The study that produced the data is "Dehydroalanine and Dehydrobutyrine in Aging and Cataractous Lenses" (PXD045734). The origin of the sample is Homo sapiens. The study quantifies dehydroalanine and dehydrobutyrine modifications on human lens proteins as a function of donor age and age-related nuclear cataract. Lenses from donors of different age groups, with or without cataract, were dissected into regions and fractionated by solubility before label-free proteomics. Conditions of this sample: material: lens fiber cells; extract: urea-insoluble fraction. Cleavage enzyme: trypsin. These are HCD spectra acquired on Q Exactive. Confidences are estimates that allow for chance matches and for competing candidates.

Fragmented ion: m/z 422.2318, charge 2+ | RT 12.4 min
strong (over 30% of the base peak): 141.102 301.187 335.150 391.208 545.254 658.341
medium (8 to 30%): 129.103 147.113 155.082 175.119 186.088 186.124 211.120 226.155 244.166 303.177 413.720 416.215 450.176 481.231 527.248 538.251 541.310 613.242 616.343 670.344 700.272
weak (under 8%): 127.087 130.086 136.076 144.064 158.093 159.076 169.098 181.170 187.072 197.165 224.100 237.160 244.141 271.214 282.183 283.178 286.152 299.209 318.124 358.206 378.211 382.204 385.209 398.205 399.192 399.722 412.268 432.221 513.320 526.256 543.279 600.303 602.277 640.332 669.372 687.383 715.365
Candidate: [Carbamidomethyl]-KLEDGPK (confidence 80%) or K[Carbamidomethyl]LEDGPK (confidence 5%)
Localization is not certain.
Fragment matches, assuming the first:
| m/z | ion |
|---|---|
| 127.087 | internal GP-CO |
| 129.103 | y1-H2O |
| 130.086 | y1-NH3 |
| 147.113 | y1 |
| 155.082 | internal GP |
| 186.124 | b1 |
| 226.155 | y2-H2O |
| 244.166 | y2 |
| 271.214 | a2 |
| 282.183 | b2-NH3 |
| 283.178 | y3-H2O |
| 299.209 | b2 |
| 301.187 | y3 |
| 398.205 | y4-H2O |
| 399.192 | y4-NH3 |
| 413.720 | p-NH3^2 |
| 416.215 | y4 |
| 526.256 | b4-NH3 |
| 527.248 | y5-H2O |
| 543.279 | b4 |
| 545.254 | y5 |
| 600.303 | b5 |
| 640.332 | y6-H2O |
| 658.341 | y6 |